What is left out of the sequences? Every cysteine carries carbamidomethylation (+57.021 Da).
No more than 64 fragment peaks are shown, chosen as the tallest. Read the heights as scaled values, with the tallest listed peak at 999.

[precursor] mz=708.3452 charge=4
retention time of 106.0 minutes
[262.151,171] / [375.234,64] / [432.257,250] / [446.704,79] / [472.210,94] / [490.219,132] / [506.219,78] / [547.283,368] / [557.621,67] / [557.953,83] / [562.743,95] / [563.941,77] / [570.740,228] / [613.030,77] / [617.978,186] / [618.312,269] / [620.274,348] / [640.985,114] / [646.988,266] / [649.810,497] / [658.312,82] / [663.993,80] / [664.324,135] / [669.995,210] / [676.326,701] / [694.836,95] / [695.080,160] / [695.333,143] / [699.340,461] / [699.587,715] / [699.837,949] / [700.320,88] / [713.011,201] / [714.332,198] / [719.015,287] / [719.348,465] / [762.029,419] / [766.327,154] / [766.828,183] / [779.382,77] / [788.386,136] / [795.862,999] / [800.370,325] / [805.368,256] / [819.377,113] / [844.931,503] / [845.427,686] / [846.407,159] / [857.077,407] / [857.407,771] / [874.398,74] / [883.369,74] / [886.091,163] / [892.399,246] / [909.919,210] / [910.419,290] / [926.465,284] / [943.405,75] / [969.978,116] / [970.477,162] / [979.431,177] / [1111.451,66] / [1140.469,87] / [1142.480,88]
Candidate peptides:
1. LPCSTRPHWLEPTIYSSEEDGLSR (0.90)
Elemental formula: C123H188N34O41S
Precursor error: +4.4 ppm
Intensity explained: 51%
Bond coverage: 10 of 23
Protein match: Autophagy-related protein 2 homolog B (Atg2b, Q80XK6)
Position in protein: 1133-1156
Protein's organism: Mus musculus
Order taken from the database: L1-T13, S23-R24
Peak identities: 262.151: y2, 375.234: y3, 432.257: y4, 446.704: y8++, 490.219: y9++, 547.283: y5, 562.743: y10-H2O++, 617.978: b15+++, 618.312: b15+++ 13C, 646.988: b16+++, 658.312: y6-H2O, 676.326: y6, 719.015: b18+++, 719.348: b18+++ 13C, 762.029: b19+++, 779.382: b13-H2O++, 788.386: b13++, 800.370: b20+++, 805.368: y7, 819.377: b21+++, 844.931: b14++, 845.427: b14++ 13C, 857.077: b22+++, 857.407: b22+++ 13C, 892.399: y8, 926.465: b15++, 969.978: b16++, 970.477: b16++ 13C, 979.431: y9

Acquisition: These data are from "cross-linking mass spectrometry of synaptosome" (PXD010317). Taxon: Mus musculus. Sample details: run type: fraction series; strain: C57BL/6; material: hippocampus; extract: synaptosome fraction; treatment: DSSO cross-linking; fraction: SCX fraction 19. Cleaved with trypsin. Mass spectrometer LTQ Orbitrap Elite, fragmentation CID.